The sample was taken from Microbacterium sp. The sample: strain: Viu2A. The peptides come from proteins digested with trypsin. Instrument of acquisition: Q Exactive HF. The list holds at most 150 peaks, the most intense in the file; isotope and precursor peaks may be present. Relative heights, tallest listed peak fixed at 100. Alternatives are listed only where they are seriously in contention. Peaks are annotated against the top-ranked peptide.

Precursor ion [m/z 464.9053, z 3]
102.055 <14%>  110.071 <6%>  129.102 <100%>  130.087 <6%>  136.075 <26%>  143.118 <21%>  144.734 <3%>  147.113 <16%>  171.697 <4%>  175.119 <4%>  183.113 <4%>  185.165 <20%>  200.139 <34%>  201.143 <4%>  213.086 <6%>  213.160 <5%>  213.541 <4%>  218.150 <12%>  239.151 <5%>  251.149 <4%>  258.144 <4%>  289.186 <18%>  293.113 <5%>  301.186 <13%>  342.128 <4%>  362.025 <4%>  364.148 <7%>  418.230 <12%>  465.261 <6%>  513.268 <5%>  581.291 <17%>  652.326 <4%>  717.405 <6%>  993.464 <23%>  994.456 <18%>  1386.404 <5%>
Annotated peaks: y1 147.113; y2 218.150; y3 289.186; y4 418.230; y5 581.291; y6 652.326; y9 993.464; y1-H2O 129.102; y1-NH3 130.087; y2-H2O 200.139; a2 143.118; int(AKT) 301.186; int(PDE) 342.128; int(EAY) 364.148; imm(E) 102.055; imm(Y) 136.075; y2-H2O 13C 201.143
Match: VAKTPDEAYEAAK
Probability correct: 99%
PTMs: none
Formula: C61H97N15O22
Matched intensity: 74%
Backbone bonds with an ion: 7 of 12
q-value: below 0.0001
Precursor neutral mass: 1391.694 Da
Stretches of unproven order: V1-T4, P5-E7